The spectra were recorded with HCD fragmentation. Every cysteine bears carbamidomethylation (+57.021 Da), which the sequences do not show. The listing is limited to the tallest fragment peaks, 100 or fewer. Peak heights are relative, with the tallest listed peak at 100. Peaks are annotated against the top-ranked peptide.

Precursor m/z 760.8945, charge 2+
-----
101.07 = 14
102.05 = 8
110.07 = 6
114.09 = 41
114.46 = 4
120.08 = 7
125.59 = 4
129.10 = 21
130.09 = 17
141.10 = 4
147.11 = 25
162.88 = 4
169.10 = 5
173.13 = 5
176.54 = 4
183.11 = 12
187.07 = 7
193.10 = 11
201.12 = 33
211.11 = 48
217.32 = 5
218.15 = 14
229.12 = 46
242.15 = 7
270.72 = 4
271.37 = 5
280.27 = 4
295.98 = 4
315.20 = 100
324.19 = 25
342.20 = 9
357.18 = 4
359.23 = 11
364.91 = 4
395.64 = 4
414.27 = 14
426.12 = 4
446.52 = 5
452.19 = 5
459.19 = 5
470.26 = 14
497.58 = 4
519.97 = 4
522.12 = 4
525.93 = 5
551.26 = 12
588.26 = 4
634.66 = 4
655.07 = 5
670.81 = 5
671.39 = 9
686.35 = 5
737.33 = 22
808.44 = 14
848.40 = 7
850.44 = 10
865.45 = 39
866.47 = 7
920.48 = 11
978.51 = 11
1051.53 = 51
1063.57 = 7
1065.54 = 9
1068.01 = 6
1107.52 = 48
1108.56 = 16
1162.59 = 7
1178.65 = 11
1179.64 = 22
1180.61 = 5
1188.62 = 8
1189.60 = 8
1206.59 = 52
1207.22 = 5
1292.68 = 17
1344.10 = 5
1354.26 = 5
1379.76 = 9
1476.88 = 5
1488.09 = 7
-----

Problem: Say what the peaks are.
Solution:
y1 +K 147.11
y2 +A 218.15
y3 +P 315.20
y4 +V 414.27
y7 +HQE 808.44
y8 +G 865.45
y9 +W 1051.53
y11 +LQ 1292.68
b2 +(ac)-VS 229.12
b3 +L 342.20
b4 +Q 470.26
b9 1107.52
b10 +V 1206.59
y1-H2O 129.10
y1-NH3 130.09
b2-H2O 211.11
b3-H2O 324.19
a1 114.09
a2 201.12
internal PA-CO 141.10
internal PA 169.10
internal LQ 242.15
internal QEV 357.18
internal GHQE 452.19
immonium Q 101.07
immonium E 102.05
immonium H 110.07

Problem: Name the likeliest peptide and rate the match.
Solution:
1. (ac)-VSLQWGHQEVPAK (99%)

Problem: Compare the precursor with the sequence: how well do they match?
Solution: Since the calculated m/z is 760.8964, the error works out to -2.5 ppm.